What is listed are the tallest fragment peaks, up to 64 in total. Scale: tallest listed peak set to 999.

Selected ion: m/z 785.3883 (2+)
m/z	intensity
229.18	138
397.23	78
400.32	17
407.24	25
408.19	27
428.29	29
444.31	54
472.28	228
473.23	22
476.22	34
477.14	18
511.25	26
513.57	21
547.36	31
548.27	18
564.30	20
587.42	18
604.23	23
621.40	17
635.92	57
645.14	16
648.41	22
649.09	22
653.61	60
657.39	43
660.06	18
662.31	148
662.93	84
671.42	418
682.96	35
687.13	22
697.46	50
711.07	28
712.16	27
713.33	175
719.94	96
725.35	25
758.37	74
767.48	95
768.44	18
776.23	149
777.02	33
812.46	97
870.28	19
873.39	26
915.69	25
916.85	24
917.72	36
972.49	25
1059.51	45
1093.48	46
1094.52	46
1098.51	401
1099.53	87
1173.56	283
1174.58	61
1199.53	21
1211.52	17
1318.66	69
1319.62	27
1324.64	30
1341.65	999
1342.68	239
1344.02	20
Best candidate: RTTLPQDC[Carbamidomethyl]SNPAPL
Assignment confidence: 0.99
Modified residues: carbamidomethylation on C8
Elemental formula: C65H108N20O23S
Calculated mass: 1568.7617 Da
Mass error: +0.2 ppm
Matched intensity: 73%
Bonds covered: 8 of 13
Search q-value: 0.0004
Source protein: Beta-galactosidase (GLB1, P16278)
Residues: 419-432
Protein's organism: Homo sapiens
Measured neutral mass: 1568.762 Da
Fragment matches: 229.18 [y2], 397.23 [y4], 511.25 [y5], 758.37 [y7], 873.39 [y8], 1098.51 [y10], 472.28 [b4], 697.46 [b6], 812.46 [b7], 972.49 [b8], 1059.51 [b9], 1173.56 [b10], 1341.65 [b12], 671.42 [b12(2+)], 719.94 [b13(2+)], 1324.64 [b12-17], 662.31 [b12-18(2+)], 444.31 [a4], 776.23 [precursor-18(2+)], 473.23 [b4 13C], 1099.53 [y10 13C], 1174.58 [b10 13C], 1342.68 [b12 13C]

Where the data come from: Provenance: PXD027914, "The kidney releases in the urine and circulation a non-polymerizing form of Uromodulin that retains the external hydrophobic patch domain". The sample comes from Homo sapiens. Peptides were produced with chymotrypsin as the protease. How were the ions fragmented? By CID. Fragments were measured at unit resolution, so match them within 0.5 m/z.